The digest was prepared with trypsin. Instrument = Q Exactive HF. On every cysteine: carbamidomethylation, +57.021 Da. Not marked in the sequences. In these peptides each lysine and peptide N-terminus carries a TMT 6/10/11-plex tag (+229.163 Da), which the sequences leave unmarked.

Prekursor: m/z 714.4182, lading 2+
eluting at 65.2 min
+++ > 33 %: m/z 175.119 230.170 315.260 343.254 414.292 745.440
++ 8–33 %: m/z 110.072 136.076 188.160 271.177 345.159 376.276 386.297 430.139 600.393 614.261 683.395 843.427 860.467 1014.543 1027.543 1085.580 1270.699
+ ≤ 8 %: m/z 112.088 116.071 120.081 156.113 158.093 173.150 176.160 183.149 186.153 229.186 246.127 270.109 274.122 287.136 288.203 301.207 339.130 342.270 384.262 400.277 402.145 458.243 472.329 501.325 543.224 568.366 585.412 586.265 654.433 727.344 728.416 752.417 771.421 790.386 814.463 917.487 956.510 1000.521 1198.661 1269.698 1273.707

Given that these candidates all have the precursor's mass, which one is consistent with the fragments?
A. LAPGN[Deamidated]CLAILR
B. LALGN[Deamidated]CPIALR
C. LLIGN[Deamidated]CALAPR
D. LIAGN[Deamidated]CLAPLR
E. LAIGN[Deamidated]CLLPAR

LAPGN[Deamidated]CLAILR, candidate A. Matched b and y ions per candidate: 16 for A, 8 for B, 3 for C, 4 for D and 5 for E.

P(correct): 99%
What each peak is:
112.088: R-NH3 immonium
158.093: y1-NH3
175.119: y1
230.170: tag ion
246.127: int CL-CO
270.109: int PGN[Deamidated]
271.177: y2-NH3
274.122: int CL
288.203: y2
315.260: a1
343.254: b1
345.159: int CLA
384.262: y3-NH3
386.297: a2
414.292: b2
430.139: int PGN[Deamidated]C
458.243: int CLAI
472.329: y4
543.224: int PGN[Deamidated]CL
568.366: b4
585.412: y5
614.261: int PGN[Deamidated]CLA
683.395: b5
728.416: y6-NH3
745.440: y6
843.427: b6
860.467: y7
917.487: y8
956.510: b7
1014.543: y9
1027.543: b8
1085.580: y10